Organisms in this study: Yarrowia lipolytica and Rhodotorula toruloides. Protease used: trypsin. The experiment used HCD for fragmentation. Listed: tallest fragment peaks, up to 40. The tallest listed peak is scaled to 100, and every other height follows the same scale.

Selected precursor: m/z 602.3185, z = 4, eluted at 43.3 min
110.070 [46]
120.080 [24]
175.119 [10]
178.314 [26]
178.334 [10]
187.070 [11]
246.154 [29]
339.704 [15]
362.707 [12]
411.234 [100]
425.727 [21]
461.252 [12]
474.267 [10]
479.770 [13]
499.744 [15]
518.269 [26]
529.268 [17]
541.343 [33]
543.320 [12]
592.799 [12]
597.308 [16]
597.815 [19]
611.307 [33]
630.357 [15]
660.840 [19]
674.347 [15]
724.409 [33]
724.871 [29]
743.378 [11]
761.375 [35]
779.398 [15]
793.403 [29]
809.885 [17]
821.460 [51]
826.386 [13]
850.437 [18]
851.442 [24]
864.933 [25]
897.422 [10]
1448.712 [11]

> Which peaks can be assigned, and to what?
y1 175.119
y8 724.409
y8++ 362.707
y9 821.460
y9++ 411.234
y10++ 479.770
y14++ 743.378
y17++ 864.933
b5 541.343
b6++ 339.704
b8++ 425.727
b9++ 461.252
b10++ 518.269
b11++ 611.307
b12++ 660.840
b13++ 724.871
b14++ 793.403
b14+++ 529.268
prec-H2O++++ 597.815
imm H 110.070

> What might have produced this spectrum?
RLSALHGDANWVQHPPAAAAAPR, probability 99%
Probable second peptide in the scan: ADFAAHVNAM[+15.9949]SAEIDAR (3+), giving b2 187.070, y2 246.154, y4 474.267, y6 674.347, y7 761.375, b8 826.386, b9 897.422